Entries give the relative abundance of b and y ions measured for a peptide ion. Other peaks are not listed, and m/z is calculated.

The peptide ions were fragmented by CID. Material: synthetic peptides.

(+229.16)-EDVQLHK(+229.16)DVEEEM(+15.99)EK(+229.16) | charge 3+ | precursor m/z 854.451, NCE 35
mz 1138.550 intens 25 "y7"
mz 1093.538 intens 25 "b14++"
mz 1044.556 intens 38 "y13++"
mz 955.499 intens 25 "b12++"
mz 890.978 intens 38 "b11++"
mz 826.456 intens 38 "b10++"
mz 814.451 intens 38 "b5"
mz 805.921 intens 25 "y9++"
mz 781.396 intens 38 "y4"
mz 761.935 intens 25 "b9++"
mz 712.401 intens 100 "b8++"
mz 701.367 intens 12 "b4"
mz 654.887 intens 25 "b7++"
mz 474.240 intens 50 "b2"
mz 376.276 intens 25 "y1"

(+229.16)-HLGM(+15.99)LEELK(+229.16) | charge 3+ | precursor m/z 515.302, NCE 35
mz 1055.539 intens 1 "b7"
mz 926.497 intens 3 "b6"
mz 860.529 intens 4 "y5"
mz 797.454 intens 6 "b5"
mz 747.445 intens 17 "y4"
mz 684.370 intens 12 "b4"
mz 618.402 intens 60 "y3"
mz 589.339 intens 3 "y8++"
mz 584.815 intens 68 "b8++"
mz 537.335 intens 5 "b3"
mz 528.273 intens 79 "b7++"
mz 504.286 intens 2 "y6++"
mz 489.360 intens 51 "y2"
mz 480.313 intens 4 "b2"
mz 463.752 intens 100 "b6++"
mz 430.768 intens 4 "y5++"
mz 399.231 intens 36 "b5++"
mz 376.276 intens 76 "y1"
mz 374.226 intens 1 "y4++"
mz 367.229 intens 5 "b1"
mz 342.689 intens 37 "b4++"
mz 269.171 intens 3 "b3++"
mz 245.184 intens 2 "y2++"

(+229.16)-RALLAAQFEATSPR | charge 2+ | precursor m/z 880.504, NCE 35
mz 1585.890 intens 25 "b13"
mz 1488.837 intens 25 "b12"
mz 1401.805 intens 18 "b11"
mz 1374.738 intens 93 "y13"
mz 1303.700 intens 30 "y12"
mz 1300.757 intens 11 "b10"
mz 1229.720 intens 100 "b9"
mz 1190.616 intens 23 "y11"
mz 1100.678 intens 9 "b8"
mz 1077.532 intens 27 "y10"
mz 1006.495 intens 14 "y9"
mz 953.609 intens 11 "b7"
mz 935.458 intens 7 "y8"
mz 825.551 intens 16 "b6"
mz 807.400 intens 23 "y7"
mz 793.449 intens 30 "b13++"
mz 754.514 intens 23 "b5"
mz 744.922 intens 34 "b12++"
mz 701.406 intens 20 "b11++"
mz 687.872 intens 5 "y13++"
mz 683.477 intens 11 "b4"
mz 660.331 intens 5 "y6"
mz 652.354 intens 5 "y12++"
mz 650.882 intens 34 "b10++"
mz 615.364 intens 32 "b9++"
mz 570.393 intens 14 "b3"
mz 550.843 intens 5 "b8++"
mz 531.289 intens 82 "y5"
mz 477.308 intens 7 "b7++"
mz 457.308 intens 5 "b2"
mz 386.271 intens 20 "b1"
mz 359.204 intens 9 "y3"
mz 272.172 intens 7 "y2"

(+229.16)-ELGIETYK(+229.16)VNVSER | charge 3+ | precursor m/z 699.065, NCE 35
mz 1324.742 intens 2 "y9"
mz 1223.695 intens 4 "y8"
mz 1060.631 intens 8 "y7"
mz 1035.556 intens 6 "b7"
mz 961.038 intens 100 "b13++"
mz 896.516 intens 26 "b12++"
mz 872.493 intens 12 "b6"
mz 868.991 intens 94 "y13++"
mz 853.000 intens 58 "b11++"
mz 812.449 intens 66 "y12++"
mz 803.466 intens 86 "b10++"
mz 783.938 intens 8 "y11++"
mz 771.445 intens 42 "b5"
mz 746.445 intens 46 "b9++"
mz 727.396 intens 16 "y10++"
mz 703.373 intens 8 "y6"
mz 662.875 intens 80 "y9++"
mz 642.402 intens 28 "b4"
mz 612.351 intens 14 "y8++"
mz 604.305 intens 16 "y5"
mz 530.819 intens 8 "y7++"
mz 529.318 intens 22 "b3"
mz 490.262 intens 8 "y4"
mz 472.297 intens 18 "b2"
mz 391.194 intens 8 "y3"
mz 359.213 intens 28 "b1"
mz 304.162 intens 2 "y2"

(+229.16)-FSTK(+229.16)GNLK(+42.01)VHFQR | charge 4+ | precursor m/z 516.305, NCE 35
mz 969.563 intens 2 "y7"
mz 856.479 intens 10 "y6"
mz 843.486 intens 3 "y12++"
mz 806.982 intens 1 "b10++"
mz 738.453 intens 64 "b9++"
mz 688.919 intens 78 "b8++"
mz 686.373 intens 59 "y5"
mz 630.033 intens 32 "b12+++"
mz 603.866 intens 67 "b7++"
mz 587.305 intens 100 "y4"
mz 570.817 intens 7 "y9++"
mz 565.318 intens 2 "b3"
mz 562.660 intens 9 "y12+++"
mz 547.324 intens 56 "b6++"
mz 542.307 intens 8 "y8++"
mz 538.324 intens 39 "b10+++"
mz 533.649 intens 6 "y11+++"
mz 492.638 intens 15 "b9+++"
mz 490.302 intens 16 "b5++"
mz 485.285 intens 13 "y7++"
mz 464.271 intens 11 "b2"
mz 461.792 intens 18 "b4++"
mz 459.615 intens 13 "b8+++"
mz 450.246 intens 67 "y3"
mz 428.743 intens 10 "y6++"
mz 380.881 intens 2 "y9+++"
mz 377.239 intens 12 "b1"
mz 361.873 intens 1 "y8+++"
mz 343.690 intens 9 "y5++"
mz 303.178 intens 9 "y2"
mz 294.156 intens 37 "y4++"
mz 286.164 intens 2 "y6+++"
mz 229.463 intens 2 "y5+++"
mz 175.119 intens 9 "y1"

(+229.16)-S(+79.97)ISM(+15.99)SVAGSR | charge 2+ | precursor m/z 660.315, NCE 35
mz 1145.511 intens 18 "b9"
mz 1058.479 intens 11 "b8"
mz 1001.458 intens 40 "b7"
mz 930.421 intens 15 "b6"
mz 923.461 intens 100 "y9"
mz 831.352 intens 18 "b5"
mz 810.377 intens 85 "y8"
mz 744.320 intens 24 "b4"
mz 723.345 intens 33 "y7"
mz 597.285 intens 27 "b3"
mz 576.310 intens 60 "y6"
mz 510.253 intens 6 "b2"
mz 489.278 intens 64 "y5"
mz 462.234 intens 7 "y9++"
mz 405.692 intens 2 "y8++"
mz 397.169 intens 73 "b1"
mz 390.210 intens 71 "y4"
mz 319.172 intens 32 "y3"
mz 288.659 intens 3 "y6++"
mz 262.151 intens 3 "y2"
mz 245.143 intens 7 "y5++"

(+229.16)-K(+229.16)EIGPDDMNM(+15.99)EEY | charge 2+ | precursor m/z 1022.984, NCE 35
mz 1458.766 intens 12 "b9"
mz 1344.723 intens 12 "b8"
mz 1329.497 intens 6 "y11"
mz 1216.413 intens 19 "y10"
mz 1213.683 intens 75 "b7"
mz 1159.392 intens 6 "y9"
mz 1098.656 intens 81 "b6"
mz 932.447 intens 81 "b12++"
mz 886.576 intens 38 "b4"
mz 867.926 intens 62 "b11++"
mz 832.285 intens 6 "y6"
mz 829.555 intens 50 "b3"
mz 803.404 intens 25 "b10++"
mz 729.887 intens 56 "b9++"
mz 716.471 intens 38 "b2"
mz 672.865 intens 12 "b8++"
mz 607.345 intens 100 "b7++"
mz 587.428 intens 25 "b1"
mz 549.832 intens 50 "b6++"

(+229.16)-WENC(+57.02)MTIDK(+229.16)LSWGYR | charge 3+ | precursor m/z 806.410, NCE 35
mz 1467.816 intens 2 "y10"
mz 1366.768 intens 1 "y9"
mz 1279.565 intens 38 "b8"
mz 1253.684 intens 5 "y8"
mz 1164.538 intens 4 "b7"
mz 1138.657 intens 12 "y7"
mz 1122.055 intens 37 "b14++"
mz 1051.454 intens 7 "b6"
mz 1040.523 intens 17 "b13++"
mz 1012.013 intens 5 "b12++"
mz 1001.490 intens 20 "y14++"
mz 950.406 intens 6 "b5"
mz 936.969 intens 16 "y13++"
mz 918.973 intens 11 "b11++"
mz 879.947 intens 5 "y12++"
mz 875.457 intens 18 "b10++"
mz 819.366 intens 24 "b4"
mz 781.399 intens 8 "y6"
mz 734.411 intens 6 "y10++"
mz 683.888 intens 5 "y9++"
mz 668.315 intens 11 "y5"
mz 659.335 intens 6 "b3"
mz 627.346 intens 6 "y8++"
mz 581.283 intens 6 "y4"
mz 569.832 intens 100 "y7++"
mz 545.292 intens 21 "b2"
mz 416.250 intens 9 "b1"
mz 395.204 intens 3 "y3"
mz 338.182 intens 2 "y2"

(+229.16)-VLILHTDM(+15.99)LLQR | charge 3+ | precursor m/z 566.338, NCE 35
mz 1029.515 intens 3 "y8"
mz 892.456 intens 52 "y7"
mz 805.550 intens 7 "b5"
mz 791.408 intens 24 "y6"
mz 761.947 intens 10 "b11++"
mz 697.918 intens 17 "b10++"
mz 676.381 intens 24 "y5"
mz 668.491 intens 100 "b4"
mz 641.376 intens 14 "b9++"
mz 584.833 intens 14 "b8++"
mz 555.407 intens 38 "b3"
mz 529.346 intens 10 "y4"
mz 511.316 intens 45 "b7++"
mz 453.802 intens 41 "b6++"
mz 446.731 intens 3 "y7++"
mz 442.323 intens 10 "b2"
mz 416.262 intens 10 "y3"
mz 403.279 intens 41 "b5++"
mz 329.239 intens 3 "b1"
mz 303.178 intens 7 "y2"
mz 175.119 intens 3 "y1"

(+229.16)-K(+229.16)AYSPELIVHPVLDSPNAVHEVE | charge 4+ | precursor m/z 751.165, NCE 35
mz 1459.892 intens 4 "b9"
mz 1405.696 intens 8 "y13"
mz 1245.212 intens 2 "b19++"
mz 1209.575 intens 8 "y11"
mz 1195.678 intens 9 "b18++"
mz 1160.159 intens 4 "b17++"
mz 1096.491 intens 8 "y10"
mz 1054.611 intens 2 "b15++"
mz 1047.547 intens 6 "y19++"
mz 1011.095 intens 4 "b14++"
mz 981.464 intens 11 "y9"
mz 953.582 intens 8 "b13++"
mz 952.200 intens 2 "b22+++"
mz 934.499 intens 2 "y17++"
mz 919.178 intens 6 "b21+++"
mz 908.561 intens 4 "b4"
mz 897.040 intens 4 "b12++"
mz 894.432 intens 9 "y8"
mz 876.163 intens 6 "b20+++"
mz 830.477 intens 26 "b19+++"
mz 821.529 intens 8 "b3"
mz 798.979 intens 36 "b10++"
mz 797.379 intens 100 "y7"
mz 782.065 intens 2 "y21+++"
mz 773.775 intens 38 "b17+++"
mz 771.881 intens 4 "y14++"
mz 735.761 intens 17 "b16+++"
mz 730.450 intens 81 "b9++"
mz 727.711 intens 9 "y20+++"
mz 703.352 intens 40 "y13++"
mz 698.700 intens 8 "y19+++"
mz 683.336 intens 19 "y6"
mz 680.916 intens 60 "b8++"
mz 674.399 intens 55 "b14+++"
mz 666.349 intens 4 "y18+++"
mz 658.465 intens 6 "b2"
mz 654.825 intens 4 "y12++"
mz 636.057 intens 25 "b13+++"
mz 624.374 intens 32 "b7++"
mz 623.335 intens 4 "y17+++"
mz 612.299 intens 4 "y5"
mz 598.362 intens 32 "b12+++"
mz 587.428 intens 2 "b1"
mz 567.832 intens 9 "b6++"
mz 565.340 intens 4 "b11+++"
mz 532.989 intens 34 "b10+++"
mz 513.230 intens 13 "y4"
mz 454.784 intens 4 "b4++"
mz 411.268 intens 2 "b3++"

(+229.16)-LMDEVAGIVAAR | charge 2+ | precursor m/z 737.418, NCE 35
mz 1299.718 intens 11 "b11"
mz 1228.681 intens 8 "b10"
mz 1157.644 intens 13 "b9"
mz 1131.583 intens 40 "y11"
mz 1058.575 intens 22 "b8"
mz 1000.542 intens 25 "y10"
mz 945.491 intens 30 "b7"
mz 888.470 intens 14 "b6"
mz 885.515 intens 97 "y9"
mz 817.433 intens 17 "b5"
mz 756.473 intens 22 "y8"
mz 718.364 intens 24 "b4"
mz 657.404 intens 18 "y7"
mz 589.322 intens 100 "b3"
mz 586.367 intens 11 "y6"
mz 474.295 intens 13 "b2"
mz 416.262 intens 4 "y4"
mz 343.254 intens 22 "b1"
mz 317.193 intens 2 "y3"

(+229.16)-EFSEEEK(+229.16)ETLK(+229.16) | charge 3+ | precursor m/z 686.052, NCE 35
mz 1205.751 intens 1 "y6"
mz 1076.708 intens 2 "y5"
mz 980.441 intens 28 "b6"
mz 851.398 intens 35 "b5"
mz 849.472 intens 100 "y10++"
mz 840.940 intens 41 "b10++"
mz 784.398 intens 34 "b9++"
mz 775.938 intens 35 "y9++"
mz 733.874 intens 56 "b8++"
mz 732.422 intens 7 "y8++"
mz 722.356 intens 30 "b4"
mz 719.450 intens 29 "y4"
mz 669.353 intens 32 "b7++"
mz 667.900 intens 51 "y7++"
mz 603.379 intens 57 "y6++"
mz 593.313 intens 10 "b3"
mz 590.407 intens 37 "y3"
mz 538.858 intens 79 "y5++"
mz 506.281 intens 12 "b2"
mz 489.360 intens 16 "y2"
mz 376.276 intens 37 "y1"
mz 360.229 intens 4 "y4++"
mz 359.213 intens 27 "b1"